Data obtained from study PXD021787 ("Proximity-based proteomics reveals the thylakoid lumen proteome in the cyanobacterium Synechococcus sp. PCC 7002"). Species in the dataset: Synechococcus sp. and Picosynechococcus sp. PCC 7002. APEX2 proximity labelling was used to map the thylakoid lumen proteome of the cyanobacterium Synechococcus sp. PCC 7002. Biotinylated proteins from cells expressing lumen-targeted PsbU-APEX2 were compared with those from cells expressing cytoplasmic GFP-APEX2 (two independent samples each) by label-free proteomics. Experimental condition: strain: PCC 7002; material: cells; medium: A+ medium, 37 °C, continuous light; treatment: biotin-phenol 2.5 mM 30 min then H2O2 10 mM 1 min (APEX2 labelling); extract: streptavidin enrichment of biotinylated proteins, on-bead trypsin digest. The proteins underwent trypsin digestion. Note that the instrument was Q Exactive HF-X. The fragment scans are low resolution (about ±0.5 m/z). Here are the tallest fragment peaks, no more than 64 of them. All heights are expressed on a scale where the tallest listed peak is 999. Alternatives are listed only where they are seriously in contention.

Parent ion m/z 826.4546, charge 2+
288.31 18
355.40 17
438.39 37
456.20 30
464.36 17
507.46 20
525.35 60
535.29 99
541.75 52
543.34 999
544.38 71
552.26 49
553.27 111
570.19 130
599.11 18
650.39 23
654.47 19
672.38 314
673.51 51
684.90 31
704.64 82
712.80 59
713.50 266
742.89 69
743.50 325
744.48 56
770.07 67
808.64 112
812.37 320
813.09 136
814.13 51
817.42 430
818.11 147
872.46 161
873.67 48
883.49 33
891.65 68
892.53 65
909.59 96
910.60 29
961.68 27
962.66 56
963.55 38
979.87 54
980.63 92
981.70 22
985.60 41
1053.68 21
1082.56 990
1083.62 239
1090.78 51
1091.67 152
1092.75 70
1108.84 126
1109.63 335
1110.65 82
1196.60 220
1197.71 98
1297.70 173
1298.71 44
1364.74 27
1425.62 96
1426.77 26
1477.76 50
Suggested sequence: IIGATNPLEAEPGTIR
Conf.: confident, 99%
Other possibilities: none in contention
Formula: C72H122N20O24; Matched intensity: 81%; Bonds covered: 13 of 15; Residues the ladder does not order: P12-T14
Peak annotations:
ion	m/z
y2	288.31
b5-H2O	438.39
b5	456.20
y5-H2O	525.35
y10++	541.75
y5	543.34
y5 isotope	544.38
b6-H2O	552.26
b6-NH3	553.27
b6	570.19
b7-NH3	650.39
y6-H2O	654.47
y6	672.38
y6 isotope	673.51
y13++	684.90
y14-H2O++	704.64
y14++	713.50
y7	743.50
y7 isotope	744.48
y15++	770.07
p-H2O++	817.42
y8	872.46
b9-H2O	891.65
b9	909.59
b9 isotope	910.60
b10-H2O	962.66
b10	980.63
b10 isotope	981.70
y9	985.60
y10	1082.56
y10 isotope	1083.62
b11-H2O	1091.67
b11-H2O isotope	1092.75
b11	1109.63
b11 isotope	1110.65
y11	1196.60
y11 isotope	1197.71
y12	1297.70
y12 isotope	1298.71
b14	1364.74
y14	1425.62
y14 isotope	1426.77
b15	1477.76